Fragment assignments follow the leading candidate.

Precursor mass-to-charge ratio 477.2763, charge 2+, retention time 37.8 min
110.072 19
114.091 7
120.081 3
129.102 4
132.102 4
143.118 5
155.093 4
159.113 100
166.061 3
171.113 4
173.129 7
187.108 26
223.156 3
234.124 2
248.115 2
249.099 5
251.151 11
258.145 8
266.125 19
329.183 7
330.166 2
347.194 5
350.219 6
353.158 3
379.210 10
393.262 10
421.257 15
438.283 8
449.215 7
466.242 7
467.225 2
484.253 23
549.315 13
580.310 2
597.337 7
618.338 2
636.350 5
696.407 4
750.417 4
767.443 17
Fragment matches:
  110.072 Imm-H
  114.091 y1-H2O
  132.102 y1
  143.118 int(VA-CO)
  159.113 a2
  171.113 int(VA)
  187.108 b2
  223.156 int(IH-CO)
  251.151 int(IH)
  258.145 b3
  266.125 int(HQ)
  329.183 y3-H2O
  330.166 y3-NH3
  347.194 y3
  350.219 int(VIH)
  353.158 int(HQS)
  379.210 int(IHQ)
  421.257 int(AVIH)
  466.242 y4-H2O
  467.225 y4-NH3
  484.253 y4
  580.310 y5-NH3
  597.337 y5
  696.407 y6
  750.417 y7-NH3
  767.443 y7
Matches:
1. SVAVIHQSL 99%
Theoretical neutral mass: 952.5342 Da
Precursor error: +4.1 ppm
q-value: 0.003
Protein's organism: Homo sapiens
Measured neutral mass: 952.538 Da

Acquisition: Organism: Homo sapiens. No protease step here; the peptides were measured undigested. Data acquired on Orbitrap Fusion.